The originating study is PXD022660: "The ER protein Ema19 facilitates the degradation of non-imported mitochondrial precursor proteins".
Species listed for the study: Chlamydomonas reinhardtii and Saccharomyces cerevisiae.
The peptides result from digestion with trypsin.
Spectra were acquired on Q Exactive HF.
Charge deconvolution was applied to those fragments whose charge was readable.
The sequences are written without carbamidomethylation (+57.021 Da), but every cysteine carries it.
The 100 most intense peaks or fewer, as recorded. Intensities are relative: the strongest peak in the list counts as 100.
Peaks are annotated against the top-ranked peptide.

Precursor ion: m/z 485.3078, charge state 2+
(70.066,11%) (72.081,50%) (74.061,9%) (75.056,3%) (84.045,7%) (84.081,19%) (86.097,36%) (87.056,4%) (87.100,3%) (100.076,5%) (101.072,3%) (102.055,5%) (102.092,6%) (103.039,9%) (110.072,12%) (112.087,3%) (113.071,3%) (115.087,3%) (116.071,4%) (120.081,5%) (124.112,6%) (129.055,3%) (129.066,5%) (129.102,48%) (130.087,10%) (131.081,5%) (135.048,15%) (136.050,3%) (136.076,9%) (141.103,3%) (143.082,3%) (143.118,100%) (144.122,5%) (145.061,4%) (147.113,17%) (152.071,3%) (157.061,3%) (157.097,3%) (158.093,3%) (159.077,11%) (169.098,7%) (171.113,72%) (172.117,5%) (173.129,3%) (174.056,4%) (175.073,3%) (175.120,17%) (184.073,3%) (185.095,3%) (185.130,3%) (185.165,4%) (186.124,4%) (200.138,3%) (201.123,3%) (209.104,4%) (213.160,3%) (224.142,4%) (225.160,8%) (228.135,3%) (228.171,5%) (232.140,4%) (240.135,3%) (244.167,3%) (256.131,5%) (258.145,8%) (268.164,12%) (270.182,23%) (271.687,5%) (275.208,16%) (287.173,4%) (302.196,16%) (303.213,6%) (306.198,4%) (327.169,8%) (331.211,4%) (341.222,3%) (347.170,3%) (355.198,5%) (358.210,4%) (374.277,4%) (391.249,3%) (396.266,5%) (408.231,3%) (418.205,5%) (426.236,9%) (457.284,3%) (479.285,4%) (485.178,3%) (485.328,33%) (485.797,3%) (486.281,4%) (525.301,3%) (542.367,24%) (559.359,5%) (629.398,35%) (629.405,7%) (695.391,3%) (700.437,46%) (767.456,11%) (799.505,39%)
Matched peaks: y1 +K (147.113), y2 +K (275.208), y3 +V (374.277), y5 +PA (542.367), y5++ (271.687), y6 +S (629.398), y7 +A (700.437), y8 +V (799.505), b2 +GI (171.113), b3 +V (270.182), b4 +A (341.222), b6 +SP (525.301), y1-H2O (129.102), y1-NH3 (130.087), y6-H2O++ (306.198), y8-H2O++ (391.249), a2 (143.118), AS-CO internal (131.081), PA-CO internal (141.103), AS internal (159.077), PA internal (169.098), IV-CO internal (185.165), IV internal (213.160), VK internal (228.171), VAS-H2O internal (240.135), ASP internal (256.131), VAS internal (258.145), PAV internal (268.164), ASPA internal (327.169), VASP internal (355.198), immonium P (70.066), immonium V (72.081), immonium K-NH3 (84.081), immonium L/I (86.097), immonium L/I 13C (87.100), a2 13C (144.122), b2 13C (172.117)
Top hit: GIVASPAVKK
Confidence: 99%
Mods: none; Chemical formula: C44H80N12O12; Calculated monoisotopic mass: 968.6019 Da; Mass error: -0.8 ppm; Intensity explained: 65%; Cleavages seen: 8 of 9; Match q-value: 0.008; Species: Saccharomyces cerevisiae; Peptide ends: one end was not made by the enzyme; Residues whose order the peaks leave open: G1-I2